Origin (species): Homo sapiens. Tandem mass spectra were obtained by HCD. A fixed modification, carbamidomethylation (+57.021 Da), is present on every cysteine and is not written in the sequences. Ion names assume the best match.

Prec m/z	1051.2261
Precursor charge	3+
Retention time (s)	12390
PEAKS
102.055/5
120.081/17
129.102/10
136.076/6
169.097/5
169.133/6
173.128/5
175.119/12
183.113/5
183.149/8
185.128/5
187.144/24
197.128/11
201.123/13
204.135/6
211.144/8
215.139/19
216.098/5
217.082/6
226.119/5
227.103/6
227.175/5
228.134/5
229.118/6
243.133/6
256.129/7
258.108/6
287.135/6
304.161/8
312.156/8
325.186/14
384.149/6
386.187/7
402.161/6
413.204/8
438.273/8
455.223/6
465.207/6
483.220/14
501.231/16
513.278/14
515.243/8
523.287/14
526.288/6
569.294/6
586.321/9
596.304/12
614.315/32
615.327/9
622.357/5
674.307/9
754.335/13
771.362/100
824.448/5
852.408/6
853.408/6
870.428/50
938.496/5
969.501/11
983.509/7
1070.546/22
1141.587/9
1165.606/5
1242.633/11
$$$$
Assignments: {"674.307": "y(6)", "771.362": "y(7)", "386.187": "y(7)^2", "870.428": "y(8)", "969.501": "y(9)", "1070.546": "y(10)", "1141.587": "y(11)", "1242.633": "y(12)", "501.231": "b(6)", "614.315": "b(7)", "824.448": "b(9)", "938.496": "b(10)", "754.335": "y(7)-17", "853.408": "y(8)-17", "226.119": "b(3)-18", "483.220": "b(6)-18", "596.304": "b(7)-18", "129.102": "a(2)", "586.321": "a(7)", "169.133": "int VP-28", "173.128": "int IS-28", "183.113": "int IS-18", "183.149": "int IP-28", "187.144": "int LT-28", "197.128": "int VP", "201.123": "int IS", "211.144": "int IP", "215.139": "int LT", "216.098": "int GSA", "217.082": "int SE", "227.175": "int LL", "228.134": "int IN", "229.118": "int DI", "258.108": "int AAD", "287.135": "int GSAA", "325.186": "int PIN", "438.273": "int IPIN", "102.055": "imm. E"}
Call: VGSAADIPINISETDLSLLTATVVPPSGREE [90%]
Molecular formula: C136H227N35O50; Theoretical neutral mass: 3150.6296 Da; Precursor mass error: +8.5 ppm; Cleavages seen: 11 of 30; Protein: Filamin-A (FLNA, P21333); Protein positions: 1965-1995; Protein's organism: Homo sapiens